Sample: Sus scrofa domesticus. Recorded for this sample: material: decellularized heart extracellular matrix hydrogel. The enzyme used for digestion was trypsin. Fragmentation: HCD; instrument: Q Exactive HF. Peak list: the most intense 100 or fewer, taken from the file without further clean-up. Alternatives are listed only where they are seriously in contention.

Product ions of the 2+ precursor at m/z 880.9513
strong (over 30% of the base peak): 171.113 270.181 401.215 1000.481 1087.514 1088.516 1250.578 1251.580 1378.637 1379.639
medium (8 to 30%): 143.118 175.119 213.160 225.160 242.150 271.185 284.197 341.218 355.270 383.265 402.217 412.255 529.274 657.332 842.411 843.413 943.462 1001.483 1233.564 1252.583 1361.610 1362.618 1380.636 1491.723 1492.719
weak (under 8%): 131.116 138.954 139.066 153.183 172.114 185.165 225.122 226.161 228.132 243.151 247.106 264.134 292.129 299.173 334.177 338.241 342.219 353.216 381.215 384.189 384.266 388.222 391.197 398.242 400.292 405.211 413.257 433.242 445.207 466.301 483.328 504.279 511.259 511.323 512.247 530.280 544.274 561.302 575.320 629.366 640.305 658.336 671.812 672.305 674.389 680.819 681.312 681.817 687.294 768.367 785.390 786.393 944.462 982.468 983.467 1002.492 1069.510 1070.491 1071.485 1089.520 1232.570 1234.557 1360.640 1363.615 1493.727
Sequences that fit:
1. VAVLQYSGTGQQQPER [0.99]
Elemental formula: C75H121N23O26
Monoisotopic mass: 1759.8853 Da
Error: +1.6 ppm
Backbone bonds with an ion: 13 of 15
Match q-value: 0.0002
Precursor neutral mass: 1759.888 Da
Order not fixed by the main ion series: V1-A2, P14-E15
Fragment assignments: 143.12 (a2) | 171.11 (b2) | 172.11 (b2 13C) | 175.12 (y1) | 185.17 (internal VL-CO) | 213.16 (internal VL) | 242.15 (internal LQ) | 243.15 (internal LQ 13C) | 264.13 (internal QY-CO) | 270.18 (b3) | 271.19 (b3 13C) | 284.20 (internal AVL) | 292.13 (internal QY) | 341.22 (internal VLQ) | 342.22 (internal VLQ 13C) | 355.27 (a4) | 383.27 (b4) | 384.19 (y3-NH3) | 384.27 (b4 13C) | 401.22 (y3) | 402.22 (y3 13C) | 405.21 (internal LQY) | 412.26 (internal AVLQ) | 413.26 (internal AVLQ 13C) | 483.33 (a5) | 504.28 (internal VLQY) | 511.26 (y4-H2O) | 511.32 (b5) | 512.25 (y4-NH3) | 529.27 (y4) | 530.28 (y4 13C) | 640.31 (y5-NH3) | 657.33 (y5) | 658.34 (y5 13C) | 674.39 (b6) | 680.82 (y12-H2O^2) | 681.31 (y12-NH3^2) | 681.82 (y12-NH3^2 13C) | 768.37 (y6-NH3) | 785.39 (y6) | 786.39 (y6 13C) | 842.41 (y7) | 843.41 (y7 13C) | 943.46 (y8) | 944.46 (y8 13C) | 982.47 (y9-H2O) | 1000.48 (y9) | 1001.48 (y9 13C) | 1002.49 (y9 13C2) | 1069.51 (y10-H2O) | 1070.49 (y10-NH3) | 1087.51 (y10) | 1088.52 (y10 13C) | 1089.52 (y10 13C2) | 1232.57 (y11-H2O) | 1233.56 (y11-H2O 13C) | 1234.56 (y11-H2O 13C2) | 1250.58 (y11) | 1251.58 (y11 13C) | 1252.58 (y11 13C2) | 1361.61 (y12-NH3) | 1362.62 (y12-NH3 13C) | 1363.62 (y12-NH3 13C2) | 1378.64 (y12) | 1379.64 (y12 13C) | 1380.64 (y12 13C2) | 1491.72 (y13) | 1492.72 (y13 13C) | 1493.73 (y13 13C2)